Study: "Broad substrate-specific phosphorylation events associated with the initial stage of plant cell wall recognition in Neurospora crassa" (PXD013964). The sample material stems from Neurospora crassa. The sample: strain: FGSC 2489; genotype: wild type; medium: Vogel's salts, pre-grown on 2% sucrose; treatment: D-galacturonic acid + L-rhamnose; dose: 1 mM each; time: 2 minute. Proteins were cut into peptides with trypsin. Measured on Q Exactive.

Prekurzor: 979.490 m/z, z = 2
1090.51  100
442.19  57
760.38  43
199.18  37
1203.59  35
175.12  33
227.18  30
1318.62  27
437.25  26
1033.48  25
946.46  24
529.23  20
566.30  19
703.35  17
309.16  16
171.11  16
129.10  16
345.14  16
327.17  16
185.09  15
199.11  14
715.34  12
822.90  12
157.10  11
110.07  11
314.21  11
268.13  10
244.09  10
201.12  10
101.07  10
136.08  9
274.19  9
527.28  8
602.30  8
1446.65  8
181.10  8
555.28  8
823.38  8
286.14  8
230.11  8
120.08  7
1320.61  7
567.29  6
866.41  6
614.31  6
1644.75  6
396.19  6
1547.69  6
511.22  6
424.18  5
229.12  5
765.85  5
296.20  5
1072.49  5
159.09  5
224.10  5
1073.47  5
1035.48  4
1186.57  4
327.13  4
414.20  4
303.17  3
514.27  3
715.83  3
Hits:
#1 LLSPTQDIGSWGHEYVR | 99%
Mods: none; Calculated monoisotopic mass: 1956.9694 Da; Intensity explained: 85%; Taxon: Neurospora crassa
Peak assignments:
1090.51  100 y9
442.19  57 int. PTQD
760.38  43 y6
199.18  37 a2
1203.59  35 y10
175.12  33 y1
227.18  30 b2
1318.62  27 y11
437.25  26 y3
1033.48  25 y8
946.46  24 y7
529.23  20 unassigned
566.30  19 y4
703.35  17 y5
309.16  16 int. PTQ-H2O
171.11  16 int. IG
129.10  16 unassigned
345.14  16 int. TQD
327.17  16 int. PTQ
185.09  15 int. SP
199.11  14 int. PT
715.34  12 y12-NH3++
822.90  12 y14++
157.10  11 int. SP-CO
110.07  11 immonium H
314.21  11 b3
268.13  10 int. SPT-H2O
244.09  10 int. QD
201.12  10 int. LS
101.07  10 immonium Q
136.08  9 immonium Y
274.19  9 y2
527.28  8 unassigned
602.30  8 y10++
1446.65  8 unassigned
181.10  8 int. PT-H2O
555.28  8 int. PTQDI
823.38  8 unassigned
286.14  8 int. SPT
230.11  8 int. TQ
120.08  7 unassigned
1320.61  7 unassigned
567.29  6 unassigned
866.41  6 y15++
614.31  6 unassigned
1644.75  6 unassigned
396.19  6 unassigned
1547.69  6 unassigned
511.22  6 unassigned
424.18  5 unassigned
229.12  5 int. DI
765.85  5 y13-NH3++
296.20  5 b3-H2O
1072.49  5 y9-H2O
159.09  5 immonium W
224.10  5 unassigned
1073.47  5 y9-NH3
1035.48  4 unassigned
1186.57  4 y10-NH3
327.13  4 int. TQD-H2O
414.20  4 unassigned
303.17  3 unassigned
514.27  3 unassigned
715.83  3 unassigned